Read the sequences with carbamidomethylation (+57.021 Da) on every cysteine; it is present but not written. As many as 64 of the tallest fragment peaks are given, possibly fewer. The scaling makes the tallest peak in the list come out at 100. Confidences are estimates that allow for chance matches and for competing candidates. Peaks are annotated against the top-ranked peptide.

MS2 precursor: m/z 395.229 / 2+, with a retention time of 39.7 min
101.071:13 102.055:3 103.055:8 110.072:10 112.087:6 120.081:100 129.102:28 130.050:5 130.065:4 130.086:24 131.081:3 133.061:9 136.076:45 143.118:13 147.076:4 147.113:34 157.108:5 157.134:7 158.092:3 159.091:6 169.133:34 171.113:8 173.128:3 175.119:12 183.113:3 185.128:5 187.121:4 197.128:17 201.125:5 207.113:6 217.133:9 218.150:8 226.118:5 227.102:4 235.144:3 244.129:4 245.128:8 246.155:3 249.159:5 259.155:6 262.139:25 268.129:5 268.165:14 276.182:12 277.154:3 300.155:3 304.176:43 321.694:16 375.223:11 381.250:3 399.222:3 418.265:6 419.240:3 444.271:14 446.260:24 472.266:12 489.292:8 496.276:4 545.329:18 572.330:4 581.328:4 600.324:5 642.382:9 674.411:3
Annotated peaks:
120.08 F immonium
129.10 y1-18
130.09 y1-17
147.11 y1
217.13 a2
244.13 y2-18
245.13 b2
262.14 y2
268.17 int(PVA)
300.16 int(ALD)
321.69 y6^2
375.22 y3
381.25 int(PVAL)
399.22 int(VALD)
446.26 y4
496.28 int(PVALD)
545.33 y5
642.38 y6
Proposed peptides: {"FPVALDK": "99%"}
Chemical formula: C38H60N8O10 | Share of listed intensity explained: 46% | Cleavages seen: 6 of 6 | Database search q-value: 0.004 | Residues the ladder does not order: none

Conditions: The sample analysed here came from Synechococcus elongatus PCC 7942 = FACHB-805. The study examines how thylakoid membranes and photosynthetic complexes are formed in the cyanobacterium Synechococcus elongatus PCC 7942. Thylakoid biogenesis was modulated by light: cultures were grown 14 days under growth light or high light, then the high-light culture was moved to low light for 5 days. Thylakoid membrane proteomes were compared across these stages by label-free quantification. Isolated thylakoid membranes digested in-solution with trypsin (Rapigest, ammonium bicarbonate), C18 StageTip desalting; nanoLC-MS/MS on a Q Exactive in data-dependent top-10 mode; label-free quantification in Progenesis QI. Protease: trypsin. Note that the instrument was Q Exactive.